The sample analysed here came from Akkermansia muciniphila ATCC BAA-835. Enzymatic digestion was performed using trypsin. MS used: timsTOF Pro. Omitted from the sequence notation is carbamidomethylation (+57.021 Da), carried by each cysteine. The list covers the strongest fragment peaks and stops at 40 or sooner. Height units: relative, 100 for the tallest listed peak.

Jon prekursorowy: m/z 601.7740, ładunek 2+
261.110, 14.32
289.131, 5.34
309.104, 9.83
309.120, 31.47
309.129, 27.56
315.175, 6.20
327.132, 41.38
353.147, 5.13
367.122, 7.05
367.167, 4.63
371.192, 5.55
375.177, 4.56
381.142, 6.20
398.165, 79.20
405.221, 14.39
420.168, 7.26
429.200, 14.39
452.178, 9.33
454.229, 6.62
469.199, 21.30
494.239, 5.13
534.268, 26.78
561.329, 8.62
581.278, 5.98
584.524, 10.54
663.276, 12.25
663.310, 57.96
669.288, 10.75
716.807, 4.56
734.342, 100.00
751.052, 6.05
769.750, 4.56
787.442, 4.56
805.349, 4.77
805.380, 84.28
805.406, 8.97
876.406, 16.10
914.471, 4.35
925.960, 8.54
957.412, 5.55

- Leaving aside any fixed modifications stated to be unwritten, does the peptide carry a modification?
  Yes - cyclisation to pyroglutamate on the N-terminus.

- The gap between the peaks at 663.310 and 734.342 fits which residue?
  For a gap of 71.032, the match is alanine (A), with residue mass 71.037.

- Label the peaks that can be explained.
  y3 +VMR = 405.221, y4 +E = 534.268, y5 +E = 663.310, y6 +A = 734.342, y7 +A = 805.380, y8 +A = 876.406, b3 +[Gln->pyro-Glu]-QSQ = 327.132, b4 +A = 398.165, b5 +A = 469.199, b7 +AE = 669.288, y2-NH3 = 289.131, y9-NH3^2+ = 494.239, b3-H2O = 309.120, b4-NH3 = 381.142, b5-NH3 = 452.178

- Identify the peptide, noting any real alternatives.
  [Gln->pyro-Glu]-QSQAAAEEVMR
Certainty: 99%
Lower-ranked matches: n/a

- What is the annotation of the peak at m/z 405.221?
  The peak at m/z 405.221 belongs to y3, i.e. the last 3 residues (VMR), charge 1+.